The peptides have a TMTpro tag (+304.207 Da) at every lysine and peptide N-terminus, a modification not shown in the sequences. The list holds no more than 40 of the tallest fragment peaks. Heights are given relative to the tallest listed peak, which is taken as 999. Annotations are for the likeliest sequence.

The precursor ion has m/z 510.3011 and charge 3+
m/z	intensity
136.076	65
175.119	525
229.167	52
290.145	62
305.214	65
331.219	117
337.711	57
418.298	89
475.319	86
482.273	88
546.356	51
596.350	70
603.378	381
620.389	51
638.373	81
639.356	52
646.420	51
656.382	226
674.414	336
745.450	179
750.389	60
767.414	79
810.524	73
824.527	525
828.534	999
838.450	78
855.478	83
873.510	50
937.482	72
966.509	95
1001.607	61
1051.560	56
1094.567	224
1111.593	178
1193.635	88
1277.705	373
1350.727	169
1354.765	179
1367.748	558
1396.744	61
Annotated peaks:
ion	m/z
y1	175.119
y2	290.145
y5	656.382
y7	855.478
y11	1111.593
b1	418.298
b2	475.319
b3	546.356
b4	603.378
b5	674.414
b6	745.450
b7	873.510
b11	1354.765
y5-H2O	638.373
y5-NH3	639.356
y6-NH3	767.414
y7-NH3	838.450
y9-NH3	966.509
y11-NH3	1094.567
a5	646.420
PLRD internal	482.273
intact tag	305.214
Interpretation: LGAGAAQPLRDR
ID confidence: firm, 99%
Mods: only the fixed ones
Elemental formula: C59[13C]7H114N20[15N]2O19
Precursor error: +0.6 ppm
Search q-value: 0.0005
Source protein: Apolipoprotein E (Apoe, P08226)
Protein's organism: Mus musculus
Precursor neutral mass: 1527.881 Da
Peptide ends: one end was not made by the enzyme
Stretches of unproven order: P8-R10

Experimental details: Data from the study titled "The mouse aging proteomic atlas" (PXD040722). Sampled organism(s): Mus musculus. Sample conditions: strain: C57BL/6J; genotype: wild type; mixed in run: ages 6, 15, 24 and 30 months. Cleaved with trypsin. Which instrument? Orbitrap Fusion Lumos.